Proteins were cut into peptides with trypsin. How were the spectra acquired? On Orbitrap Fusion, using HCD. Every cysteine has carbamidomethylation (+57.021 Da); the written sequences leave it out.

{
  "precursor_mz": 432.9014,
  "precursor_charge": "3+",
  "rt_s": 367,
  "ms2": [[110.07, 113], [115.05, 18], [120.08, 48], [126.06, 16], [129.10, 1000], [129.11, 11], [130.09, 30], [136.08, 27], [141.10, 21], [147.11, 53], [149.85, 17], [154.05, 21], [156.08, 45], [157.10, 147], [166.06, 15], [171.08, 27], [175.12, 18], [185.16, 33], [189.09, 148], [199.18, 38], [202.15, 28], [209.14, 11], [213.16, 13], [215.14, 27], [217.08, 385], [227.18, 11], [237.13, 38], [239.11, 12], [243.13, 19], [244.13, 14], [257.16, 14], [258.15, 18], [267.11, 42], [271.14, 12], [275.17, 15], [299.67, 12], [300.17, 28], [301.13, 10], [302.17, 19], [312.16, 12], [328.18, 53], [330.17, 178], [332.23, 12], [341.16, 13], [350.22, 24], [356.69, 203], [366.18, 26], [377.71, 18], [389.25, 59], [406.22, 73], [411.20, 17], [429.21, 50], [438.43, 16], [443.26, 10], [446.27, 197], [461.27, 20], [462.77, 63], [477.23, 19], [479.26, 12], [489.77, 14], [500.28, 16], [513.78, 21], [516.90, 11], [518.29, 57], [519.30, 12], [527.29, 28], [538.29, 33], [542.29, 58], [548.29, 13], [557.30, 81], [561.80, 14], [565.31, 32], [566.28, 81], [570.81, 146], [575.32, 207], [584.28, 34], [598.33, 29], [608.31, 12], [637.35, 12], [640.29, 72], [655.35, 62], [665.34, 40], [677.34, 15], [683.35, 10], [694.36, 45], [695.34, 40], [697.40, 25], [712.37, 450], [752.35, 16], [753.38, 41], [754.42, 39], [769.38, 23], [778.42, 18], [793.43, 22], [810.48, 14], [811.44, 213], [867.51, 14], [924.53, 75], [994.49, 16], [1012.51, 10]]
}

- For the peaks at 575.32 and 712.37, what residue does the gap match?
  Spacing 137.05 -> histidine (H), residue mass 137.06.

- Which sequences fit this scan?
  - GVSEIVHEGK[+114.0429]K, probability 0.99

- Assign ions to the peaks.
  147.11	y1
389.25	y2
446.27	y3
575.32	y4
712.37	y5
356.69	y5²⁺
811.44	y6
406.22	y6²⁺
924.53	y7
462.77	y7²⁺
527.29	y8²⁺
570.81	y9²⁺
157.10	b2
244.13	b3
130.09	y1-NH3
557.30	y4-H2O
694.36	y5-H2O
695.34	y5-NH3
793.43	y6-H2O
518.29	y8-H2O²⁺
561.80	y9-H2O²⁺
129.10	a2
185.16	int IV-CO
189.09	int SE-CO
209.14	int VH-CO
213.16	int IV
215.14	int EI-CO
217.08	int SE
237.13	int VH
239.11	int HE-CO
243.13	int EI
267.11	int HE
300.17	int GK[+114.0429]
312.16	int SEI-H2O
330.17	int SEI
350.22	int IVH
366.18	int VHE
411.20	int EGK[+114.0429]-H2O
429.21	int EGK[+114.0429]
479.26	int EIVH
110.07	Imm-H

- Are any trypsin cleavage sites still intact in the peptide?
  None.

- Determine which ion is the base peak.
  The signal at m/z 129.10 corresponds to a2, namely the first 2 residues (GV), charge 1+, minus CO.

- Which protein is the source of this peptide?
  Fatty acid-binding protein, liver (Fabp1, P12710), residues 37 to 47.